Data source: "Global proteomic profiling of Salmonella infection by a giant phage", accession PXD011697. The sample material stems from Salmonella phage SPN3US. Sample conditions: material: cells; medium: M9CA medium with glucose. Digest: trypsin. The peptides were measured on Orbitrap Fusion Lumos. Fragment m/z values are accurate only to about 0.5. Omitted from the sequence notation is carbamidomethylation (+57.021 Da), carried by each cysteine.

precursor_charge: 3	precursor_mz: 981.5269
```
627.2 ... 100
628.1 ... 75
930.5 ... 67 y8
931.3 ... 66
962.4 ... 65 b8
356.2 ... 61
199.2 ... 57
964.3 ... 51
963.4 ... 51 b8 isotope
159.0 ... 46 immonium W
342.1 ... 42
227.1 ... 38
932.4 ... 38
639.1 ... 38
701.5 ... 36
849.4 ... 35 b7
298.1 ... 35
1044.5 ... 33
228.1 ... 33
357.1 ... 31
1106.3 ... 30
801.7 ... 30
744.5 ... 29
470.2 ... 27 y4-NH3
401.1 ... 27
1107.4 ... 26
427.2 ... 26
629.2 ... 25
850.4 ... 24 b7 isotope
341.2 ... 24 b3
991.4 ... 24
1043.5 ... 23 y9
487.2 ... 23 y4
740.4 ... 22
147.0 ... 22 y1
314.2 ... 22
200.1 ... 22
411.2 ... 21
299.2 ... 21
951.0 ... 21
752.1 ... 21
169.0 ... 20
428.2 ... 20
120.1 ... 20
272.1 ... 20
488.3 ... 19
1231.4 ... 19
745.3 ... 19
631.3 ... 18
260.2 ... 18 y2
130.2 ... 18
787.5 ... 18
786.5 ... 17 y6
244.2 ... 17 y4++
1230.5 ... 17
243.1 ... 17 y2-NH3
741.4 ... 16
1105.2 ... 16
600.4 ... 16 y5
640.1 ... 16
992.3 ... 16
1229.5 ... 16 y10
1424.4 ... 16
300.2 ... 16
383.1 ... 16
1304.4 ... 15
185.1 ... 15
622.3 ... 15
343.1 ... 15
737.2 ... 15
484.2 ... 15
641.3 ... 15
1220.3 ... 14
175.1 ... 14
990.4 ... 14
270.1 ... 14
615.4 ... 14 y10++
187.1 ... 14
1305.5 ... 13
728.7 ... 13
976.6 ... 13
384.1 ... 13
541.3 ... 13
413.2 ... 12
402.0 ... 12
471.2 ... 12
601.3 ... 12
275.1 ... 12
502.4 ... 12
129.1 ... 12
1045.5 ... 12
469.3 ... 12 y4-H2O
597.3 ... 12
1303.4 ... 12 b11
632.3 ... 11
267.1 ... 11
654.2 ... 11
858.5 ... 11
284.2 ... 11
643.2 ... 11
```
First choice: INILEHEIPEDPAEIWLGSWINLLK
Assignment confidence: almost certain
Also possible: none in contention
Molecular formula: C138H212N32O39
Monoisotopic mass: 2941.5589 Da
Mass error: -0.0 ppm
Intensity explained: 23%
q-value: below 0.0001
Order taken from the database: I1-I3, L4-E7, P9-D11, P12-I15, G18-S19, N22-L23